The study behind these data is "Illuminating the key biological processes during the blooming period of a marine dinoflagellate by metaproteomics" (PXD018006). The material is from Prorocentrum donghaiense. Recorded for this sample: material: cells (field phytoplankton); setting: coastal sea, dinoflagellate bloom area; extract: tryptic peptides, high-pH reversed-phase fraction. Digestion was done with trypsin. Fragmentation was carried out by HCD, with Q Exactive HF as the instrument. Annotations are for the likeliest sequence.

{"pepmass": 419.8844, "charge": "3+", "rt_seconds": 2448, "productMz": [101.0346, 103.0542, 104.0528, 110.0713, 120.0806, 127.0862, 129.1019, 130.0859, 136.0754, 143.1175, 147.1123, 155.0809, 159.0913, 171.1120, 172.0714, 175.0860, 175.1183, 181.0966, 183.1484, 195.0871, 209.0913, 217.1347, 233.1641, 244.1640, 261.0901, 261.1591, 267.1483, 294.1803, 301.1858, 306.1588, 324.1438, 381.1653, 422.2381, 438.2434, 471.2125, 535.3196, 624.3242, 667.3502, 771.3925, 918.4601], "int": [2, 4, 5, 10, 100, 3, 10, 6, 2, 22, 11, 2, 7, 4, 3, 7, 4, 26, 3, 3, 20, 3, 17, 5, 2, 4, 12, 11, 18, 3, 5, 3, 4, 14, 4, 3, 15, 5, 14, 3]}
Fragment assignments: 147.1123 (y(1)), 244.1640 (y(2)), 301.1858 (y(3)), 438.2434 (y(4)), 624.3242 (y(5)), 771.3925 (y(6)), 918.4601 (y(7)), 129.1019 (y(1)-H2O), 130.0859 (y(1)-NH3), 209.0913 (b(2)-H2O), 127.0862 (GP-CO internal), 155.0809 (GP internal), 195.0871 (HG internal), 233.1641 (LF-CO internal), 261.1591 (LF internal), 324.1438 (WH internal), 381.1653 (WHG internal), 471.2125 (FWH internal), 110.0713 (immonium H), 120.0806 (immonium F), 159.0913 (immonium W)
Proposed sequence: EPLFFWHGPK (near certain, 99%)
Modifications: none
Elemental formula: C64H84N14O13
Mass error: -2.3 ppm
Backbone bonds with an ion: 7 of 9
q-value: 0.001
Source protein: Prolyl 4-hydroxylase alpha subunit Fe(2+) 2OG dioxygenase domain-containing protein (PCOR1329_LOCUS45894, A0ABN9U7F8)
Protein positions: 47-56
Measured neutral mass: 1256.631 Da
Order not shown by the fragments: E1-L3